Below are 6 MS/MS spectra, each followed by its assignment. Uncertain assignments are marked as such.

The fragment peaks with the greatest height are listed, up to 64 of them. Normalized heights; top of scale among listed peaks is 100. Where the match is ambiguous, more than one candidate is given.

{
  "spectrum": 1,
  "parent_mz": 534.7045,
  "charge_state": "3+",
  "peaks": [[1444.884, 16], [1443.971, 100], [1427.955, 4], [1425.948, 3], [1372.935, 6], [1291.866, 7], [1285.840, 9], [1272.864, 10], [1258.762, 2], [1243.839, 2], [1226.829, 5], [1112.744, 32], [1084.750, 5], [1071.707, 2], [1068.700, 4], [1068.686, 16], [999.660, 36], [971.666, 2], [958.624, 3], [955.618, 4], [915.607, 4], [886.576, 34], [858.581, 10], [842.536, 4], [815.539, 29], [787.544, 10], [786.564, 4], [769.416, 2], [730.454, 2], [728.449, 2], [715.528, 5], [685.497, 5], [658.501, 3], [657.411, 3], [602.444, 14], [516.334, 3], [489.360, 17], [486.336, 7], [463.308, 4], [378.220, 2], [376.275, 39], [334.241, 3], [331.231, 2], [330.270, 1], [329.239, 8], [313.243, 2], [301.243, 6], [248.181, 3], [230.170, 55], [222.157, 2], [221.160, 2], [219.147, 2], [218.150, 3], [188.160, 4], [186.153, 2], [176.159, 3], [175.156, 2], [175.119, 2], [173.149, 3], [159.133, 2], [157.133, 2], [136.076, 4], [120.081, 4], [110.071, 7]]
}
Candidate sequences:
  (tmt)-VK(tmt)EALLIK(tmt) via the M+1 peak (99%)
Molecular formula: C67[13C]12H140N13[15N]3O17 | Intensity explained: 54% | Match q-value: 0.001 | Species: Homo sapiens
Annotation: 230.170 is tag ion, 301.243 is a1, 329.239 is b1, 376.275 is y1, 489.360 is y2, 602.444 is y3, 658.501 is a2, 715.528 is y4, 786.564 is y5, 787.544 is a3, 815.539 is b3, 858.581 is a4, 886.576 is b4, 915.607 is y6, 971.666 is a5, 999.660 is b5, 1084.750 is a6, 1112.744 is b6, 1272.864 is y7

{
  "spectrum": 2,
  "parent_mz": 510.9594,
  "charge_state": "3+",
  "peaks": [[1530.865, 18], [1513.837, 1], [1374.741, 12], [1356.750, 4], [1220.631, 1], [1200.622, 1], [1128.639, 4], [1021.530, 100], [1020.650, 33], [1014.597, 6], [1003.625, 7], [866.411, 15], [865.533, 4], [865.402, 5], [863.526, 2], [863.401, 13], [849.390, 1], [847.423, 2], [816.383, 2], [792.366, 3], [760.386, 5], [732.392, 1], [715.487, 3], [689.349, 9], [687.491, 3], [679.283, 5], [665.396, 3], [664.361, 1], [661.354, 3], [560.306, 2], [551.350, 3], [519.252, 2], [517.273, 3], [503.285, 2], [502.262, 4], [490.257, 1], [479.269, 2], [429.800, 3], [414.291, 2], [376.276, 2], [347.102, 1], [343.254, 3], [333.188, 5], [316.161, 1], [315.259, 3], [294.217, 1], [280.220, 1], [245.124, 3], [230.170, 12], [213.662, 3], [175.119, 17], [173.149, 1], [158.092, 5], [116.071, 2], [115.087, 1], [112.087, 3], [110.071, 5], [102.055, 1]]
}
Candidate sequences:
  (tmt)-K(tmt)QPSN(deam)NLDR (60%)
Annotation: 112.087 is imm(R-NH3), 158.092 is y1-NH3, 175.119 is y1, 230.170 is tag ion, 294.217 is b1^2, 517.273 is y4, 687.491 is a2, 715.487 is b2, 816.383 is y7, 1014.597 is b5, 1128.639 is b6, 1356.750 is b8, 1530.865 is p

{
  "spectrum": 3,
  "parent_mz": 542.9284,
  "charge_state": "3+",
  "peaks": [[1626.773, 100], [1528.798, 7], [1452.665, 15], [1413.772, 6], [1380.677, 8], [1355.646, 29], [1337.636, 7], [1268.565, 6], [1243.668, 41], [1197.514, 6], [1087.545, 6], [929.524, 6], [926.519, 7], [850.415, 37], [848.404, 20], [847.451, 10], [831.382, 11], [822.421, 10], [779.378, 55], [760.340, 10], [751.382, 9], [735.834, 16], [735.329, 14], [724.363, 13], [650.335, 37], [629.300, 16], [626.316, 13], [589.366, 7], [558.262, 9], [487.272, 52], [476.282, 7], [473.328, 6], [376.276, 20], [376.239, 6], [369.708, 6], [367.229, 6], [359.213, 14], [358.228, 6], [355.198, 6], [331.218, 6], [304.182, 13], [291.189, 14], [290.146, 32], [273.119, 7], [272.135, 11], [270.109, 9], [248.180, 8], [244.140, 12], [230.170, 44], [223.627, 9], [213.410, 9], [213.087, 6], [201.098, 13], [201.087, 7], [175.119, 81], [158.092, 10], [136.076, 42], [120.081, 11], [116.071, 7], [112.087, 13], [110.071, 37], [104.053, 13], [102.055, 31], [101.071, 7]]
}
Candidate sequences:
  (tmt)-EQYEAMAERN(deam)R (99%)
Molecular formula: C64[13C]4H108N19[15N]O24S | Intensity explained: 65% | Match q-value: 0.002 | Species: Homo sapiens
Annotation: 101.071 is imm(Q), 102.055 is imm(E), 104.053 is imm(M), 112.087 is imm(R-NH3), 136.076 is imm(Y), 158.092 is y1-NH3, 175.119 is y1, 201.087 is internal EA, 223.627 is y3^2, 230.170 is tag ion, 272.135 is y2-H2O, 273.119 is y2-NH3, 290.146 is y2, 331.218 is a1, 359.213 is b1, 487.272 is b2, 558.262 is y4-NH3, 629.300 is y5-NH3, 650.335 is b3, 751.382 is a4, 760.340 is y6-NH3, 779.378 is b4, 822.421 is a5, 831.382 is y7-NH3, 848.404 is y7, 850.415 is b5, 1268.565 is y10, 1337.636 is b9, 1452.665 is b10, 1626.773 is p

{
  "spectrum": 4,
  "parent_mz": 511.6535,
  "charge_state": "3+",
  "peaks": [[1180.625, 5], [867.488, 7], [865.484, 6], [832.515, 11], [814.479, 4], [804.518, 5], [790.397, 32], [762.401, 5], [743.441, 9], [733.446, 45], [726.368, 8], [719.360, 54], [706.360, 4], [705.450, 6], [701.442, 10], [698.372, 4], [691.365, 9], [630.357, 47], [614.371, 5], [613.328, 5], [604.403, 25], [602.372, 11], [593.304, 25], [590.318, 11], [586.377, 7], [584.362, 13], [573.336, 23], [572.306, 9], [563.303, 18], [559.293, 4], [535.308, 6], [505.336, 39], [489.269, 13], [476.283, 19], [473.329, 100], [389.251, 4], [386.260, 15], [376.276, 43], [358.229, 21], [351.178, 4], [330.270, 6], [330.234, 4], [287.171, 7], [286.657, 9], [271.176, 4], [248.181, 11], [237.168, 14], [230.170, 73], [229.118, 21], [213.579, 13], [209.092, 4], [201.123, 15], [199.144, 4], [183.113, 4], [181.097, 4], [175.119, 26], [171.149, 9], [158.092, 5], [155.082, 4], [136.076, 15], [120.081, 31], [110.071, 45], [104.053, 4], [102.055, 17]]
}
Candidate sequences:
  FK(tmt)VEVVEPK(tmt) (99%)
Molecular formula: C67[13C]8H123N13[15N]2O18 | Intensity explained: 43% | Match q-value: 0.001 | Species: Homo sapiens
Annotation: 102.055 is imm(E), 120.081 is imm(F), 230.170 is tag ion, 237.168 is y2^2, 376.276 is y1, 473.329 is y2, 505.336 is b2, 584.362 is y3-H2O, 586.377 is internal K(tmt)VE, 602.372 is y3, 604.403 is b3, 701.442 is y4, 705.450 is a4, 733.446 is b4, 804.518 is a5, 832.515 is b5

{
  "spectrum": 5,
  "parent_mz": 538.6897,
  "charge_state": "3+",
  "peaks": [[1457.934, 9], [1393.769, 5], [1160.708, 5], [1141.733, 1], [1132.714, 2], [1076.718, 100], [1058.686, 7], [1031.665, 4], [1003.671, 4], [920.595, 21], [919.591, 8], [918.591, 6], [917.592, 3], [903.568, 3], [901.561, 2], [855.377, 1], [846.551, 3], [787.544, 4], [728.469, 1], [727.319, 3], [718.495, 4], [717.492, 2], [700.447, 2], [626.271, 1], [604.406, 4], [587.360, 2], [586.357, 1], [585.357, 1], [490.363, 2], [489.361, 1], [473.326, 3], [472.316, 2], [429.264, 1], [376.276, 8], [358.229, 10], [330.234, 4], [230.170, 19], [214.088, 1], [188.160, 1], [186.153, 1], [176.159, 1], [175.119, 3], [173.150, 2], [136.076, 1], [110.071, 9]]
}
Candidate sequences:
  (tmt)-AQILK(tmt)EPK(tmt) (40%)
Annotation: 230.170 is tag ion, 376.276 is y1, 429.264 is b2, 473.326 is y2, 1141.733 is b6

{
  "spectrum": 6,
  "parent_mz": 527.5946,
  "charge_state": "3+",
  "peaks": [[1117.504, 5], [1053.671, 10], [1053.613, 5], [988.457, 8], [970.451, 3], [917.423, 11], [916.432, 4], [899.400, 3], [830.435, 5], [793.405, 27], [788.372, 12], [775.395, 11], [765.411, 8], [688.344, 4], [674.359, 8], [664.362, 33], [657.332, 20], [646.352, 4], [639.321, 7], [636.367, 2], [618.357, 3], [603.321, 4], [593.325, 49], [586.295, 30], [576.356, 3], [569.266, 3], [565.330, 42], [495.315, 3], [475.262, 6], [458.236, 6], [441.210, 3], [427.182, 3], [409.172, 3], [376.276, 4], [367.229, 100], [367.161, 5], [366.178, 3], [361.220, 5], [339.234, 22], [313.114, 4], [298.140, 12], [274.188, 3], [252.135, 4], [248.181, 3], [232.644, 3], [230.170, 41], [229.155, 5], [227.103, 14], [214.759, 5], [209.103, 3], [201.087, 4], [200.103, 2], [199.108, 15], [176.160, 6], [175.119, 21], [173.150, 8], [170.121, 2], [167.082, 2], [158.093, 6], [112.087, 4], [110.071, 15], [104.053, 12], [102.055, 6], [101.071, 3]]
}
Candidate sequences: none found

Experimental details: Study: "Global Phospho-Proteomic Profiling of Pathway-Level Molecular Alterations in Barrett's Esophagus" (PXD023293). Sample origin: Homo sapiens. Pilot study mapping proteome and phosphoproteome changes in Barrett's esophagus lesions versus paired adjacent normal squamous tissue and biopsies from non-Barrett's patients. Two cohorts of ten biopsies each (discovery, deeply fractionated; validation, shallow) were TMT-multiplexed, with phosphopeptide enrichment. Peptides were generated by digestion with trypsin. Spectra from Q Exactive HF-X. Fragments with a clear isotope pattern were recalculated as singly charged ions.